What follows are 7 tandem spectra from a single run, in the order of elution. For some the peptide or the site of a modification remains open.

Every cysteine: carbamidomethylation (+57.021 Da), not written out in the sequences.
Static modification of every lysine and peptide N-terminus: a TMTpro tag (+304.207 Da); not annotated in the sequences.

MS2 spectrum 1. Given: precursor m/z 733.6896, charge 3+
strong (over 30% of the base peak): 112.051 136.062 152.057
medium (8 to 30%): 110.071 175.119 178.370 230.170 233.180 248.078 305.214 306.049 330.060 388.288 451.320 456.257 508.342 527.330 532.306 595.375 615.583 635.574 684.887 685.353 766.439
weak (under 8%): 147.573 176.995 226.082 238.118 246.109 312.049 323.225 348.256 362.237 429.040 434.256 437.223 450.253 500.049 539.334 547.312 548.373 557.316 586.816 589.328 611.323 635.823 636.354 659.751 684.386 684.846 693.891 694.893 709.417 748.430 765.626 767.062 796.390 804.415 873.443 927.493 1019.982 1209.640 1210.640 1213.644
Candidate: TNS(ph)TGGSSGNSVGGGSGK
Assignment confidence: 50%
Not ruled out: TNST(ph)GGSSGNSVGGGSGK (15%); T(ph)NSTGGSSGNSVGGGSGK (15%); other (20%)
Protein match: ELKS/Rab6-interacting/CAST family member 1 (Erc1, Q99MI1)
Fragment matches under the best match:
- 451.320: y1 +K
- 508.342: y2 +G
- 595.375: y3 +S
- 709.417: y5 +GG
- 766.439: y6 +G
- 1210.640: y11
- 748.430: y6-H2O
- 589.328: b3-H3PO4
- 804.415: b6-H3PO4
- 305.214: cleaved tag

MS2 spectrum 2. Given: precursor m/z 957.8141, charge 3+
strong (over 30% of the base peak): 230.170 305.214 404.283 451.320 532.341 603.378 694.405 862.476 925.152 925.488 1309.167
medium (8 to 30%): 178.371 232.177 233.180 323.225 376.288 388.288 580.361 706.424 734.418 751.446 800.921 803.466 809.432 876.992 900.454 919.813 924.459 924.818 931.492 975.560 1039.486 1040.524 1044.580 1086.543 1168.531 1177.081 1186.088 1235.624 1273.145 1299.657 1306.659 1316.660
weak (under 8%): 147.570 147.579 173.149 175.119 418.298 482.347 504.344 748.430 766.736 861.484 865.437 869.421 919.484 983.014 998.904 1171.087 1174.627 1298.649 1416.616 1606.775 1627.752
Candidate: VQAMQIS(ph)EKEDDDNEK
Assignment confidence: 99%
Not ruled out: none close
Elemental formula: C99[13C]21H199N24[15N]6O45PS
Calculated mass: 2870.4191 Da
Precursor error: +0.5 ppm
Protein match: Protein CDV3 (Cdv3, Q4VAA2)
Fragment matches:
- 451.320: y1 +K
- 580.361: y2 +E
- 694.405: y3 +N
- 809.432: y4 +D
- 924.459: y5 +D
- 1039.486: y6 +D
- 1168.531: y7 +E
- 800.921: y8 2+ +K
- 865.437: y9 2+ +E
- 404.283: b1 +V
- 532.341: b2 +Q
- 603.378: b3 +A
- 734.418: b4 +M
- 862.476: b5 +Q
- 975.560: b6 +I
- 1044.580: b7-H3PO4
- 803.466: b9-H3PO4 2+
- 983.014: b12-H3PO4 2+
- 1040.524: b13-H3PO4 2+
- 376.288: a1
- 504.344: a2
- 706.424: a4
- 925.152: precursor-H3PO4 3+
- 305.214: cleaved tag
- 925.488: precursor-H3PO4 3+ 13C

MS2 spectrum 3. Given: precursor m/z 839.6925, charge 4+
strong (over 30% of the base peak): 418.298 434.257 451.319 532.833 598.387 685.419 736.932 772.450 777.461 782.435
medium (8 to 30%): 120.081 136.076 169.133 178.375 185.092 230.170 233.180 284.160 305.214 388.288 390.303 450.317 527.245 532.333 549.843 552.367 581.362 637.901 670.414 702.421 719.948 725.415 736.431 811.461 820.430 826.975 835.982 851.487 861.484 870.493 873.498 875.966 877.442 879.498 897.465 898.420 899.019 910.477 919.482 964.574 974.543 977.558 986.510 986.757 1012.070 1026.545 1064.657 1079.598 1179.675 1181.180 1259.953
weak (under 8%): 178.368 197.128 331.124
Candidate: EPTKPLES(ph)PTSPVSNETTSSFK
Assignment confidence: 98%
Not ruled out: none close
Elemental formula: C126[13C]21H239N28[15N]6O51P
Calculated mass: 3354.7418 Da
Precursor error: -0.3 ppm
Protein match: A-kinase anchor protein 12 (Akap12, Q9WTQ5)
Fragment matches:
- 451.319: y1 +K
- 598.387: y2 +F
- 685.419: y3 +S
- 772.450: y4 +S
- 873.498: y5 +T
- 974.543: y6 +T
- 434.257: b1 +E
- 1064.657: b4 +PTK
- 532.833: b4 2+
- 581.362: b5 2+ +P
- 637.901: b6 2+ +L
- 702.421: b7 2+ +E
- 1026.545: b13 2+
- 736.932: b8-H3PO4 2+
- 835.982: b10-H3PO4 2+
- 875.966: b10-H2O 2+
- 879.498: b11-H3PO4 2+
- 919.482: b11-H2O 2+
- 977.558: b13-H3PO4 2+
- 169.133: internal PV-CO
- 185.092: internal SP
- 197.128: internal PV
- 284.160: internal SPV
- 331.124: internal SNE
- 527.245: internal PVSNE
- 120.081: F immonium
- 305.214: cleaved tag

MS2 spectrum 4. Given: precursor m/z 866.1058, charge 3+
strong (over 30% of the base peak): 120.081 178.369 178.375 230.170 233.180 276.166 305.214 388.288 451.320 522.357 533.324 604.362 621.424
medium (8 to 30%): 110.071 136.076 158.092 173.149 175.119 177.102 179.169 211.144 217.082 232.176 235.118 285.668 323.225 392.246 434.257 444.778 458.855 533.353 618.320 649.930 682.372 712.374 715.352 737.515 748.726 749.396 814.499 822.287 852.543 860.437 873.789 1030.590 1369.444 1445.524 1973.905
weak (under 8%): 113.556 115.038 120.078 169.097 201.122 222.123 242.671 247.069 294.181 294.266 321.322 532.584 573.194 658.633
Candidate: EVAPLT(ph)NFSDSDDTVVAK
Assignment confidence: 60%
Not ruled out: EVAPLTNFSDS(ph)DDTVVAK (15%); EVAPLTNFS(ph)DSDDTVVAK (10%); EVAPLTNFSDSDDT(ph)VVAK (5%)
Protein match: G patch domain-containing protein 2-like (Gpatch2l, Q6PE65)
Fragment matches under the best match:
- 451.320: y1 +K
- 522.357: y2 +A
- 621.424: y3 +V
- 434.257: b1 +E
- 533.324: b2 +V
- 604.362: b3 +A
- 814.499: b5 +PL
- 618.320: y9-H2O 2+
- 860.437: precursor-NH3 3+
- 120.081: F immonium
- 305.214: cleaved tag

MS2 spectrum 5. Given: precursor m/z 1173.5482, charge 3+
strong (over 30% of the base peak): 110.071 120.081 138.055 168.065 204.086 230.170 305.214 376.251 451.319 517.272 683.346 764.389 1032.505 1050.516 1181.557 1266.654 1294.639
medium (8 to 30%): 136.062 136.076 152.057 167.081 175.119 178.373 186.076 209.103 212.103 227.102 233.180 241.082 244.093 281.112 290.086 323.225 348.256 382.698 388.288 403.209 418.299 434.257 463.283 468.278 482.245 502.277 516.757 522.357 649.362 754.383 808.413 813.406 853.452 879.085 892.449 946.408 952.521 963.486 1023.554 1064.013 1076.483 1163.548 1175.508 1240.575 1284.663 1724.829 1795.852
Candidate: ASWDQASMLPPHAVEDDGWAVVAPS(ph)PSSAR
Assignment confidence: 98%
Not ruled out: none close
Elemental formula: C145[13C]7H230N39[15N]2O51PS
Calculated mass: 3517.6298 Da
Precursor error: -2.0 ppm
Protein match: Cdc42 effector protein 4 (Cdc42ep4, Q9JM96)
Fragment matches:
- 175.119: y1 +R
- 517.272: y5
- 376.251: b1 +A
- 463.283: b2 +S
- 649.362: b3 +W
- 764.389: b4 +D
- 892.449: b5 +Q
- 963.486: b6 +A
- 1050.516: b7 +S
- 1181.557: b8 +M
- 1294.639: b9 +L
- 813.406: b12 2+ +PPH
- 683.346: y7-H3PO4
- 754.383: y8-H3PO4
- 853.452: y9-H3PO4
- 952.521: y10-H3PO4
- 1023.554: y11-H3PO4
- 1266.654: y13-H3PO4
- 1724.829: y17-H3PO4
- 1795.852: y18-H3PO4
- 1064.013: y21-H3PO4 2+
- 1032.505: b7-H2O
- 1163.548: b8-H2O
- 348.256: a1
- 209.103: internal HA
- 244.093: internal DQ
- 403.209: internal PPHA
- 502.277: internal PPHAV
- 110.071: H immonium
- 305.214: cleaved tag

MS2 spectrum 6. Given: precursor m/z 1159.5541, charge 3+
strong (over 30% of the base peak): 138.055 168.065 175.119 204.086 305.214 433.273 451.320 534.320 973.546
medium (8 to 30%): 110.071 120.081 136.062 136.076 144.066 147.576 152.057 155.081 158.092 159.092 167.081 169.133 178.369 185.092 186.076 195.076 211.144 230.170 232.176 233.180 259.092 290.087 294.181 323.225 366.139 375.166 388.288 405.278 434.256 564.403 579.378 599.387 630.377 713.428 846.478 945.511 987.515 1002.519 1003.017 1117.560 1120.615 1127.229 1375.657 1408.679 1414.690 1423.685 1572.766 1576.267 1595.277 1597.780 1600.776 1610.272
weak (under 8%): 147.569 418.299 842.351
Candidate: QTPGWAWEDRPSSTGS(ph)TQFPYNPLTIR
Assignment confidence: 25%
Not ruled out: QTPGWAWEDRPSS(ph)TGSTQFPYNPLTIR (20%); QTPGWAWEDRPS(ph)STGSTQFPYNPLTIR (20%); QTPGWAWEDRPSSTGST(ph)QFPYNPLTIR (15%); other (20%)
Fragment matches under the best match:
- 175.119: y1 +R
- 599.387: y5
- 713.428: y6 +N
- 973.546: y8 +PY
- 1120.615: y9 +F
- 433.273: b1 +Q
- 534.320: b2 +T
- 945.511: b6
- 1375.657: b9 +WED
- 158.092: y1-NH3
- 1002.519: y18-H3PO4 2+
- 405.278: a1
- 375.166: internal PYN
- 120.081: F immonium
- 136.076: Y immonium
- 159.092: W immonium
- 305.214: cleaved tag
- 1003.017: y18-H3PO4 2+ 13C

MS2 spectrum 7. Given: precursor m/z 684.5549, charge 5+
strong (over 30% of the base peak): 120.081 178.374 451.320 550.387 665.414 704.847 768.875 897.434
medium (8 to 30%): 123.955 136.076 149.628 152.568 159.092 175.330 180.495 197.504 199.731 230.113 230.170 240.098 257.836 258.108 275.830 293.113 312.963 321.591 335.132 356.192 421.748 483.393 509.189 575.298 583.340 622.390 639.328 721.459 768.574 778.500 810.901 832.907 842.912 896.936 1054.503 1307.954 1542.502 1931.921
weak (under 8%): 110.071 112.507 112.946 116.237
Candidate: EMAEIRDQMQQQLSDYEQLLDVK
Assignment confidence: 99%
Not ruled out: none close
Elemental formula: C134[13C]14H242N34[15N]4O49S2
Calculated mass: 3417.7405 Da
Precursor error: -0.7 ppm
Protein match: Lamin-B1 (Lmnb1, P14733)
Fragment matches:
- 451.320: y1 +K
- 550.387: y2 +V
- 665.414: y3 +D
- 778.500: y4 +L
- 575.298: b7 2+
- 639.328: b8 2+ +Q
- 704.847: b9 2+ +M
- 768.875: b10 2+ +Q
- 832.907: b11 2+ +Q
- 896.936: b12 2+ +Q
- 1054.503: b15 2+ +LSD
- 136.076: Y immonium
- 897.434: b12 2+ 13C

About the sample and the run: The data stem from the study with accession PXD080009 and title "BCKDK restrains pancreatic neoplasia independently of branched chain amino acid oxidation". The biological material was derived from Mus musculus. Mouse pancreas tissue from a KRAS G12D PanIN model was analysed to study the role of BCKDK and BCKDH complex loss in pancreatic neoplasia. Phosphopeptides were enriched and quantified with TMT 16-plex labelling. Sample conditions: material: pancreas tissue; extract: phosphopeptide enrichment (Fe-NTA). Digestion protease: trypsin. Tandem mass spectra were obtained on Orbitrap Fusion Lumos by means of HCD fragmentation.